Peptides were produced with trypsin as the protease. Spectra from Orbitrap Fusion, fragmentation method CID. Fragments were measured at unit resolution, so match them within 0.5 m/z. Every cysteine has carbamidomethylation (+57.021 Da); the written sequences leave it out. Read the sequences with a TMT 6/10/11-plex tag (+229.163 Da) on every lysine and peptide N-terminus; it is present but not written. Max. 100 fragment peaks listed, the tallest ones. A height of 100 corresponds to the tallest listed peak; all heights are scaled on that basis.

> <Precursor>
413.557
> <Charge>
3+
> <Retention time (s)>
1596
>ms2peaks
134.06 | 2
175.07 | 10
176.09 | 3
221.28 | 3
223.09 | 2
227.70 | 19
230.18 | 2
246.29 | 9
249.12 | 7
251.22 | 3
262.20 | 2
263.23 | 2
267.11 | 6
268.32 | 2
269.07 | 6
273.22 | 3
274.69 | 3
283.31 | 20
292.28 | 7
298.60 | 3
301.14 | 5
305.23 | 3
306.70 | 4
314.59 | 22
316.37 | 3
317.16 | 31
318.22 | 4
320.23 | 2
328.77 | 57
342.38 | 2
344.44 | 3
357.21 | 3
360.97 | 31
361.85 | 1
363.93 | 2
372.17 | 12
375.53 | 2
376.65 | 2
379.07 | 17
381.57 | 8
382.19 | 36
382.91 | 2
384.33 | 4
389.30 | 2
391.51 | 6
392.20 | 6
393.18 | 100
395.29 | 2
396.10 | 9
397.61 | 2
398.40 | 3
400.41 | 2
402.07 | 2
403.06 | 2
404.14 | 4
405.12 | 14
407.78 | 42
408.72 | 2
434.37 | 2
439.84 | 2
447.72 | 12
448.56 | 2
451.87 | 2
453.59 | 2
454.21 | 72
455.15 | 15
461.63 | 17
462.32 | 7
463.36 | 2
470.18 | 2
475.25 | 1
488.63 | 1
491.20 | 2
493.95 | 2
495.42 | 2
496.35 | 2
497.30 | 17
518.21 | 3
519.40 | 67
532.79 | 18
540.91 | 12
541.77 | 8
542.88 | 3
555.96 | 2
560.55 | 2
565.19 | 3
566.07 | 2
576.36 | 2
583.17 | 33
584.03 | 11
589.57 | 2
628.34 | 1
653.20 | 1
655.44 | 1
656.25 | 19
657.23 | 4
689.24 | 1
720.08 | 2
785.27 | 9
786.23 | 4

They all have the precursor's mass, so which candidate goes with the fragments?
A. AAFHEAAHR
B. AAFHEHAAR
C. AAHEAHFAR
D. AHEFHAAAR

B, which is AAFHEHAAR.

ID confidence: 0.99
Ion assignments:
y1	175.07
y4(2+)	227.70
a1	273.22
y5-18(2+)	283.31
y5(2+)	292.28
b1	301.14
y3	317.16
b4(2+)	328.77
y6(2+)	360.97
b2	372.17
b5(2+)	393.18
p-18(3+)	407.78
y4	454.21
y4 isotope	455.15
b6(2+)	461.63
b7(2+)	497.30
b3	519.40
b8(2+)	532.79
y5	583.17
y5 isotope	584.03
b4	656.25
b4 isotope	657.23
b5	785.27
b5 isotope	786.23